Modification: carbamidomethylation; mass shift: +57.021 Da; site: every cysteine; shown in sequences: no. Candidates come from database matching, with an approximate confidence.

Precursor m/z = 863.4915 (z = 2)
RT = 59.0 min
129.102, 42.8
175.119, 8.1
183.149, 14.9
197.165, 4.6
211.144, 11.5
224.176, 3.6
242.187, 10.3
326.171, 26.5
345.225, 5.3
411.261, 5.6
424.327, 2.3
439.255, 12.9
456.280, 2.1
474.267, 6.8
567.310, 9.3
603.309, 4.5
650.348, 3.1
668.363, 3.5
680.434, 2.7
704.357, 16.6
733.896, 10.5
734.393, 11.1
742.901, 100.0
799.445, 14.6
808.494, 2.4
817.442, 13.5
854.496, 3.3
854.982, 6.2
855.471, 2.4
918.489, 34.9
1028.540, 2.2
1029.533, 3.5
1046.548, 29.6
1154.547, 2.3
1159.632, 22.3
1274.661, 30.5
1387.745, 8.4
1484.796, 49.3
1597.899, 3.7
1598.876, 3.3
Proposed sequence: KLPLDLQTLTEEAVR [confident]
PTMs: none; Error: +0.7 ppm; Cleavages seen: 13 of 14; Protein: Glycine--tRNA ligase beta subunit (glyS, Q7MB99); Residues: 495-509; Taxon: Photorhabdus laumondii; Order not shown by the fragments: A13-V14
Explained peaks:
129.102, 42.8 = n/a
175.119, 8.1 = y1
183.149, 14.9 = int(LP-CO)
197.165, 4.6 = n/a
211.144, 11.5 = int(LP)
224.176, 3.6 = b2-H2O
242.187, 10.3 = b2
326.171, 26.5 = int(PLD)
345.225, 5.3 = y3
411.261, 5.6 = n/a
424.327, 2.3 = n/a
439.255, 12.9 = int(LPLD)
456.280, 2.1 = int(LQTL)
474.267, 6.8 = y4
567.310, 9.3 = int(PLDLQ)
603.309, 4.5 = y5
650.348, 3.1 = n/a
668.363, 3.5 = int(PLDLQT)
680.434, 2.7 = b6
704.357, 16.6 = y6
733.896, 10.5 = y13-H2O++
734.393, 11.1 = y13-NH3++
742.901, 100.0 = y13++
799.445, 14.6 = y14++
808.494, 2.4 = b7
817.442, 13.5 = y7
854.496, 3.3 = n/a
854.982, 6.2 = prec-NH3++
855.471, 2.4 = prec-NH3++ M+1
918.489, 34.9 = y8
1028.540, 2.2 = y9-H2O
1029.533, 3.5 = n/a
1046.548, 29.6 = y9
1154.547, 2.3 = n/a
1159.632, 22.3 = y10
1274.661, 30.5 = y11
1387.745, 8.4 = y12
1484.796, 49.3 = y13
1597.899, 3.7 = n/a
1598.876, 3.3 = n/a

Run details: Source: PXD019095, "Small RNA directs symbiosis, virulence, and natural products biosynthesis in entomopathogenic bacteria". Sample origin: Photorhabdus laumondii. Protease for the digest: trypsin. Analysis was carried out on Q Exactive.